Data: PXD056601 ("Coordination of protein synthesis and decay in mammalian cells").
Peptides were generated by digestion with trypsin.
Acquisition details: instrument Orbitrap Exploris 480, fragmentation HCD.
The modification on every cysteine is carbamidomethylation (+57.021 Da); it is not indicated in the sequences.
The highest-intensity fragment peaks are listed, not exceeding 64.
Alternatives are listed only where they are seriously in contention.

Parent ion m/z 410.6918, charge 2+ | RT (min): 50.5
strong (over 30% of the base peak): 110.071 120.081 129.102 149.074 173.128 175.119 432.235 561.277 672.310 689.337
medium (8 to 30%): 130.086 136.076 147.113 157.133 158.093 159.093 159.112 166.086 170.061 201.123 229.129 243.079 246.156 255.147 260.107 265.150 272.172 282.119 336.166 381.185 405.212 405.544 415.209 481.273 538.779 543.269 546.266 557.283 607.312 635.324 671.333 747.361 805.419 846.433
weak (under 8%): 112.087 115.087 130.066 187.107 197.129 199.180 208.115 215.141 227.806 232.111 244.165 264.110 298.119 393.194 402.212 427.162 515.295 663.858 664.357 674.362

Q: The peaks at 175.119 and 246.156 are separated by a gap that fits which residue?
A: Measured gap 71.037 versus residue mass 71.037: a match to alanine (A).

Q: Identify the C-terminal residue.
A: Arginine, symbol R.

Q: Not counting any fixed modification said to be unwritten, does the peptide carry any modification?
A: Yes (oxidation on M5).

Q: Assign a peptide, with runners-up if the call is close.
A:
1) MAGAM(ox)PAR [90%]

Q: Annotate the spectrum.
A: R-NH3 immonium at 112.087; y1-NH3+ at 158.093; y1+ at 175.119; y2-NH3+ at 229.129; a3+ at 232.111; y2+ at 246.156; b3+ at 260.107; y5+ at 561.277; y7-NH3+ at 672.310; y7+ at 689.337